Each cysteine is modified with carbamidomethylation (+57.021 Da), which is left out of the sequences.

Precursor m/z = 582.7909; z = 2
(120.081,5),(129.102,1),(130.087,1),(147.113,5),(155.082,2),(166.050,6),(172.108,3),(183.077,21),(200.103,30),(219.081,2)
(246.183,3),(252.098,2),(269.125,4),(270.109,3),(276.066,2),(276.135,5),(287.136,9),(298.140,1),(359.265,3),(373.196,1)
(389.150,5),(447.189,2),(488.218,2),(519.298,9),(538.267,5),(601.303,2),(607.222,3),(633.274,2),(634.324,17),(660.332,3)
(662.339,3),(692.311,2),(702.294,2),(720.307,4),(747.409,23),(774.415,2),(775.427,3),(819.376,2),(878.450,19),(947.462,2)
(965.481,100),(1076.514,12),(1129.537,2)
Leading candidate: AQSMIDCLVK
Confidence: confident, 99%
Alternatives: -
Chemical formula: C48H85N13O16S2
Share of listed intensity explained: 84%
Source protein: Protein argonaute-2-like (LOC113497680, A0A7E5VYF7)
Neutral mass: 1163.567 Da
Ions assigned: [(129.102, "y1-H2O"), (130.087, "y1-NH3"), (147.113, "y1"), (172.108, "a2"), (183.077, "b2-NH3"), (200.103, "b2"), (219.081, "int SM"), (246.183, "y2"), (269.125, "b3-H2O"), (270.109, "b3-NH3"), (276.066, "int DC"), (287.136, "b3"), (359.265, "y3"), (389.150, "int IDC"), (447.189, "int SMID"), (488.218, "int DCLV"), (519.298, "y4"), (538.267, "y9-H2O^2"), (634.324, "y5"), (747.409, "y6"), (878.450, "y7"), (947.462, "y8-H2O"), (965.481, "y8"), (1076.514, "y9-NH3")]

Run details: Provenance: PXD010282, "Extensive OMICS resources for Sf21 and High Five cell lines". Species in the dataset: Spodoptera frugiperda and Trichoplusia ni. Protein cleavage by trypsin. Fragment peaks have been charge-reduced to 1+ wherever their charge could be determined.